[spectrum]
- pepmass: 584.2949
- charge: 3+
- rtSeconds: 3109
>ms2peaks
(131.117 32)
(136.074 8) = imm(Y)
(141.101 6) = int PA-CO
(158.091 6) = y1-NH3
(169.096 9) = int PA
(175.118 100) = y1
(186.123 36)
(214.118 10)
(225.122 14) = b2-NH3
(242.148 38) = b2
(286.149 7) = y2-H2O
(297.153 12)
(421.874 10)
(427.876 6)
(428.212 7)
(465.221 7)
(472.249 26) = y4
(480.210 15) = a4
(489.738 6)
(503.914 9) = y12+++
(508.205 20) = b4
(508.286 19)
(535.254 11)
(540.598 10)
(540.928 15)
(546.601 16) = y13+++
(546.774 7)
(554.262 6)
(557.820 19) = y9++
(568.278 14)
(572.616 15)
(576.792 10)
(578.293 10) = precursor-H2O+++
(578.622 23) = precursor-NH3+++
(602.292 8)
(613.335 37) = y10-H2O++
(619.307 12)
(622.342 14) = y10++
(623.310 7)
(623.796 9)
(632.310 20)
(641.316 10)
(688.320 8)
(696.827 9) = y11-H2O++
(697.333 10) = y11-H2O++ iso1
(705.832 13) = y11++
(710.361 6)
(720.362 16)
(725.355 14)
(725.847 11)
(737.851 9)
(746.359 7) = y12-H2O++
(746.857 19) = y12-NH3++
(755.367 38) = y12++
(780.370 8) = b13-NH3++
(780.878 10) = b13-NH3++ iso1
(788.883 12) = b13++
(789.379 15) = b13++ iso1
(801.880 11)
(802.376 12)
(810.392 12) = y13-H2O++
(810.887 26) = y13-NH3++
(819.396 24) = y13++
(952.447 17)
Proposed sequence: IQVEEPIYIRPAER + a calcium ion in place of two protons (+37.947 Da) (site open) (0.90)
Neutral mass: 1749.863 Da

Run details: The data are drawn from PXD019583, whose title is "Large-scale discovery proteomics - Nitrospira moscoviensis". Sample from Nitrospira moscoviensis. Sample conditions: run type: fraction series; strain: M-1; genome: NZ_CP011801.1; material: cells; medium: NOB mineral salts medium with nitrite; setting: membrane bioreactor, steady state; extract: soluble protein fraction, high pH reversed-phase fractionated; fraction: high pH fraction 3. Cleaved with trypsin. The mass spectrometer was Q Exactive.